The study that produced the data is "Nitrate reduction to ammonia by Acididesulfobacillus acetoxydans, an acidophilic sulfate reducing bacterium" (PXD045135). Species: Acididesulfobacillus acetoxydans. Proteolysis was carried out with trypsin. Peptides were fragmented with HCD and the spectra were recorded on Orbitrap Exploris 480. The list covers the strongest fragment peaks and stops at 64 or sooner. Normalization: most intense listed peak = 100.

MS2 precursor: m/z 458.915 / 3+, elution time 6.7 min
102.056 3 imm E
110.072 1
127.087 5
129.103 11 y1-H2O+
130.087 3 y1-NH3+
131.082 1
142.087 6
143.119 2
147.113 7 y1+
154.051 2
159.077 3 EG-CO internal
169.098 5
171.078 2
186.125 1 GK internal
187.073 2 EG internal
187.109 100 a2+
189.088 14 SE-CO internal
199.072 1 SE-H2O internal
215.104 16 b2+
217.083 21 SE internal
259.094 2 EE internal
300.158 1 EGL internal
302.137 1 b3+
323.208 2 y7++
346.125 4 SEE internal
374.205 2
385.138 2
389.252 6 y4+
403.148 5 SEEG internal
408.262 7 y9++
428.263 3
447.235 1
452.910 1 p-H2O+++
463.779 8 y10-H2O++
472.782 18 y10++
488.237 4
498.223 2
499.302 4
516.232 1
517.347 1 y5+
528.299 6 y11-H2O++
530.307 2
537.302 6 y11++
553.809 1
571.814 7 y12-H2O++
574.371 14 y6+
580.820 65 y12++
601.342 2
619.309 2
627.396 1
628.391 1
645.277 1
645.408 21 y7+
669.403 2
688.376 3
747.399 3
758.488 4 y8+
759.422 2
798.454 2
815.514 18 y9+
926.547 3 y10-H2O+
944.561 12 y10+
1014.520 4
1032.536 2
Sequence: DVSEEGLAGKGGKK
Confidence: confident, 99%
Could also be: none in contention
Elemental formula: C57H99N17O22; Protein's organism: Acididesulfobacillus acetoxydans; Residues the ladder does not order: D1-V2, G11-K13